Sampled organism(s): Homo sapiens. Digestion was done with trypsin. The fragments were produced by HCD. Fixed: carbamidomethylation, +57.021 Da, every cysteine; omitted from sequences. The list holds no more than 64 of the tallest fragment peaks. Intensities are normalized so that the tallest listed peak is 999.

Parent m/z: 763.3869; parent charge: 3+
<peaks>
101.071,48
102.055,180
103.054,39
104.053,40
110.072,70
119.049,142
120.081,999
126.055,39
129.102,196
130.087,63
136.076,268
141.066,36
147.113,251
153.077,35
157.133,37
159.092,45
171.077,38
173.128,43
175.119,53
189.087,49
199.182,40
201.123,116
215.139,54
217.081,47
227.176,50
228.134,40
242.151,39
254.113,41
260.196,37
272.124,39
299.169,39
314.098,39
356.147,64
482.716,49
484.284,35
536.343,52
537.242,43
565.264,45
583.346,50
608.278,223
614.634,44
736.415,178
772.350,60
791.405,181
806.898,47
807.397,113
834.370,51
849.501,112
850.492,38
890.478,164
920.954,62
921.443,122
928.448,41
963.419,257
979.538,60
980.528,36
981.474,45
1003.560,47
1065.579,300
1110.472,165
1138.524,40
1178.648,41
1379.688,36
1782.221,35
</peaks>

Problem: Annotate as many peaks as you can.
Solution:
147.113	y1
260.196	y2
536.343	y4
736.415	y6
849.501	y7
1065.579	y9
1178.648	y10
537.242	b4
608.278	b5
834.370	b7
963.419	b8
1110.472	b9
129.102	y1-H2O
130.087	y1-NH3
153.077	a1
173.128	internal-IS-CO
189.087	internal-SE-CO
199.182	internal-LI-CO
201.123	internal-IS
217.081	internal-SE
227.176	internal-LI
242.151	internal-IQ
356.147	internal-PEE
101.071	immonium Q
102.055	immonium E
110.072	immonium H
120.081	immonium F
136.076	immonium Y

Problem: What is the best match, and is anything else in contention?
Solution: [Carbamyl]-HIQDAPEEFISELAEYLIK (99%)

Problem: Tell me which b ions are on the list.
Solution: b4, b5, b7, b8 and b9.

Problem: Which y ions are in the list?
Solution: y1, y2, y4, y6, y7, y9 and y10.